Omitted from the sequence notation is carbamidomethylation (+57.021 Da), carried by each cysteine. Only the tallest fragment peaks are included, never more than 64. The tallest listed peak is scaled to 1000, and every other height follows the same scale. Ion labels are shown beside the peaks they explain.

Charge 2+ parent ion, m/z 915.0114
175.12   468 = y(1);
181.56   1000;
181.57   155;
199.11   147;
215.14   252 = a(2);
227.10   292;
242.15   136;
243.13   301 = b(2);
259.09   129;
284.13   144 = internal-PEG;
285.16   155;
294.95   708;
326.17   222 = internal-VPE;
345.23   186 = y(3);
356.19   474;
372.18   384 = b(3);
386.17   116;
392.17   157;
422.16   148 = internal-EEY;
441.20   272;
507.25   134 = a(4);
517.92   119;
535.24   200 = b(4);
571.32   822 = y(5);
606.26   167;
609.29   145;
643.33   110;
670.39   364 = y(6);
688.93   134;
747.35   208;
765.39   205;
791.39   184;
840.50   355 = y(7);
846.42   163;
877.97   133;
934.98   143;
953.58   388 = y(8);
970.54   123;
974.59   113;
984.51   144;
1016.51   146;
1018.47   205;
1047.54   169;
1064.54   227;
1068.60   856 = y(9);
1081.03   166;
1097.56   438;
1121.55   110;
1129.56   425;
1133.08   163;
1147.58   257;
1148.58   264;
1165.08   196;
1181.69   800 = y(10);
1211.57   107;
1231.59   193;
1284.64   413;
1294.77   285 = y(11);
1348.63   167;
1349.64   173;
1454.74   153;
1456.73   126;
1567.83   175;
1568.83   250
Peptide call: LEEYLLDLK(ac)VPEGLR (prob. 0.99)
Modified residues: acetylation on K9
Calculated mass: 1827.9982 Da
Intensity explained: 38%
Backbone bonds with an ion: 11 of 14
From protein: NPC intracellular sterol transporter 1-related protein 1 (NCR1, Q12200)
Residues: 525-539
Organism: Saccharomyces cerevisiae
Neutral mass: 1828.008 Da
Stretches of unproven order: L1-E2, P11-E12, G13-L14

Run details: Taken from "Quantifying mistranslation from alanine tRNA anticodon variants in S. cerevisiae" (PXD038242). Source species: Saccharomyces cerevisiae. The sample was digested using trypsin. MS2 spectra: HCD, acquired on Orbitrap Eclipse.